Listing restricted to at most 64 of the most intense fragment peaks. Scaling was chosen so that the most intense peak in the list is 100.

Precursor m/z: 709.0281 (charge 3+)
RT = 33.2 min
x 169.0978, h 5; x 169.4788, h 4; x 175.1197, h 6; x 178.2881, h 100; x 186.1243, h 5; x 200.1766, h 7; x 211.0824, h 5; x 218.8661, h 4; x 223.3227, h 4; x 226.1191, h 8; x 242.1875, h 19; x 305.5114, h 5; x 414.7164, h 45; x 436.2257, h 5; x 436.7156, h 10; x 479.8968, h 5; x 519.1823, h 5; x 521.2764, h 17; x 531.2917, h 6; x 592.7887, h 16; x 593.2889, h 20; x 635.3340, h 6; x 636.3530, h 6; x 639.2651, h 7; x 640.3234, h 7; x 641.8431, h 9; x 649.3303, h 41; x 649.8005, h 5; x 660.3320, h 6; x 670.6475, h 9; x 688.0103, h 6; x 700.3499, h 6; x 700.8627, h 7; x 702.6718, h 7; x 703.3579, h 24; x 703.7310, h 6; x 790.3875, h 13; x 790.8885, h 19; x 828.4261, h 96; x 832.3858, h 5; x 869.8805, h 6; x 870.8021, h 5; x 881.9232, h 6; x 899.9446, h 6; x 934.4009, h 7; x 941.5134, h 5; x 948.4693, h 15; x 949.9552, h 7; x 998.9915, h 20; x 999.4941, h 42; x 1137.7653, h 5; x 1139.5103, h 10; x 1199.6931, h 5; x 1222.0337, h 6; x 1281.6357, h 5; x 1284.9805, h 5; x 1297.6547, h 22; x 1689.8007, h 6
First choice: KTMGKPPVDDDIPAEEQVR (confidence 90%)
Modifications: none
Molecular formula: C90H149N25O32S
Error: +4.9 ppm
Bonds covered: 8 of 18
Protein's organism: Escherichia coli
Precursor neutral mass: 2124.062 Da
Ions assigned: [(169.10, "internal PA"), (175.12, "y1"), (186.12, "internal GK"), (414.72, "y7 2+"), (531.29, "y4"), (592.79, "b11 2+"), (593.29, "b11 2+ iso1"), (639.27, "internal PPVDDD"), (640.32, "b12-H2O 2+"), (649.33, "b12 2+"), (660.33, "y5"), (703.36, "prec-NH3 3+"), (790.39, "y14 2+"), (790.89, "y14 2+ iso1"), (828.43, "y7"), (941.51, "y8"), (948.47, "y17 2+"), (998.99, "y18 2+"), (999.49, "y18 2+ iso1"), (1297.65, "b12")]

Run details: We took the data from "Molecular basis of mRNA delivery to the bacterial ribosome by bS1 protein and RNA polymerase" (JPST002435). Sample: Escherichia coli. Sample conditions: fraction: peptide SEC fraction 9. enzyme=trypsin. MS2 spectra: HCD, acquired on Orbitrap Fusion Lumos.